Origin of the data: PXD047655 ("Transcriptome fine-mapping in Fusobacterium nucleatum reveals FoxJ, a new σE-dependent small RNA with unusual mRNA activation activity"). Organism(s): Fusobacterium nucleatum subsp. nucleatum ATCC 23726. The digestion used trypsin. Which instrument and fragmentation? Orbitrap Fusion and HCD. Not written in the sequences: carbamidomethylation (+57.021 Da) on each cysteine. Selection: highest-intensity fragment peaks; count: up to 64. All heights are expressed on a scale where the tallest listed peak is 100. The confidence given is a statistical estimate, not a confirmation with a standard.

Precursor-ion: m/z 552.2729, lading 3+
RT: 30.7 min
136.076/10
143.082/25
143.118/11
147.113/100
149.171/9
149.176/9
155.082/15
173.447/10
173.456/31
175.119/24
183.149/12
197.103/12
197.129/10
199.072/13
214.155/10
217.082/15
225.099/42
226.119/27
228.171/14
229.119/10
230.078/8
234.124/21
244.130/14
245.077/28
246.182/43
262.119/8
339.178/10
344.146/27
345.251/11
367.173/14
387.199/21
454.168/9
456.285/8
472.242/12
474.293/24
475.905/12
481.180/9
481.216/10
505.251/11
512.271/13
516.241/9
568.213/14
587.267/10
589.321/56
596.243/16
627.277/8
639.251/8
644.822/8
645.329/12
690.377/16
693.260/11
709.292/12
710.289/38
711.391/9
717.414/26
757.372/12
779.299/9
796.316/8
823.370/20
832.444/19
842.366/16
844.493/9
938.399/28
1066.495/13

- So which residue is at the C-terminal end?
  It is lysine (K).

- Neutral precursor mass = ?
  Take the m/z, subtract 1.00728, multiply what remains by 3, and you get 1653.797 Da.

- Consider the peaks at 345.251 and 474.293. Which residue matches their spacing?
  Subtraction gives 129.042, which matches the residue mass of glutamate (E) (129.043).

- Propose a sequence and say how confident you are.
  AASHNDNLDKN(+0.98)EVVK
Reliability: 99%

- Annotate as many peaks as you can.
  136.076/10 [?]
143.082/25 [b(2)]
143.118/11 [?]
147.113/100 [y(1)]
149.171/9 [?]
149.176/9 [?]
155.082/15 [?]
173.447/10 [?]
173.456/31 [?]
175.119/24 [?]
183.149/12 [?]
197.103/12 [internal SH-CO]
197.129/10 [?]
199.072/13 [?]
214.155/10 [?]
217.082/15 [internal N(+0.98)E-CO]
225.099/42 [internal SH]
226.119/27 [?]
228.171/14 [y(2)-H2O]
229.119/10 [internal LD]
230.078/8 [internal ND]
234.124/21 [?]
244.130/14 [internal DK]
245.077/28 [internal N(+0.98)E]
246.182/43 [y(2)]
262.119/8 [?]
339.178/10 [a(4)]
344.146/27 [internal N(+0.98)EV]
345.251/11 [y(3)]
367.173/14 [b(4)]
387.199/21 [?]
454.168/9 [internal SHND]
456.285/8 [y(4)-H2O]
472.242/12 [internal LDKN(+0.98)]
474.293/24 [y(4)]
475.905/12 [y(12)+++]
481.180/9 [internal HNDN]
481.216/10 [b(5)]
505.251/11 [?]
512.271/13 [?]
516.241/9 [?]
568.213/14 [?]
587.267/10 [?]
589.321/56 [y(5)]
596.243/16 [b(6)]
627.277/8 [?]
639.251/8 [?]
644.822/8 [y(11)++]
645.329/12 [y(11)++ isotope]
690.377/16 [?]
693.260/11 [b(7)-NH3]
709.292/12 [?]
710.289/38 [b(7)]
711.391/9 [?]
717.414/26 [y(6)]
757.372/12 [?]
779.299/9 [?]
796.316/8 [?]
823.370/20 [b(8)]
832.444/19 [y(7)]
842.366/16 [?]
844.493/9 [?]
938.399/28 [b(9)]
1066.495/13 [b(10)]